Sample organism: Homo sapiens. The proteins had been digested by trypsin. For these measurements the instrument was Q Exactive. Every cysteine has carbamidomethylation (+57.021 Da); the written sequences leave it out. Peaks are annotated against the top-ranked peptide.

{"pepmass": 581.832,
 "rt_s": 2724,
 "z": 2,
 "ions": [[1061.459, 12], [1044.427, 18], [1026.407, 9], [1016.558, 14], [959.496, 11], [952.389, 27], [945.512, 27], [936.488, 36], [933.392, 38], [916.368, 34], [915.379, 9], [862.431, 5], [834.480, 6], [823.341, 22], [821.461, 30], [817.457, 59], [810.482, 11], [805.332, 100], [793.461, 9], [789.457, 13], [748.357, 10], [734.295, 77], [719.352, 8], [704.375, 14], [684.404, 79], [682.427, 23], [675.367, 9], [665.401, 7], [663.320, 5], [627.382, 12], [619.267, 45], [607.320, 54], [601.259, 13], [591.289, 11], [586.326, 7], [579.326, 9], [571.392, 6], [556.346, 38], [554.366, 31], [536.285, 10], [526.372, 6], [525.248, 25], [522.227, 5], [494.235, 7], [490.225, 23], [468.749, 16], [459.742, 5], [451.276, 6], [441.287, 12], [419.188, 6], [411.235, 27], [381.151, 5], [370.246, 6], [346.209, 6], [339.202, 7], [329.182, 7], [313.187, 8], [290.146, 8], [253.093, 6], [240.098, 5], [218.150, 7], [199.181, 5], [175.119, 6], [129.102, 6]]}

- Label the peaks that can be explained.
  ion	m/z
y2	218.150
y3	346.209
y5	556.346
y6	627.382
y7	684.404
y8	821.461
y8²⁺	411.235
y9	936.488
y9²⁺	468.749
b5	536.285
b6	607.320
b7	704.375
b8	817.457
b9	945.512
b10	1016.558
y1-H2O	129.102
y3-NH3	329.182
y9-H2O²⁺	459.742
a2	199.181
a6	579.326
a8	789.457
int. IQA	313.187
int. PIQ	339.202
int. DHGA	381.151

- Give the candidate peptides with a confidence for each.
    LLDHGAPIQAK - 0.99

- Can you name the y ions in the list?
  y2, y3, y5, y6, y7, y8 and y9.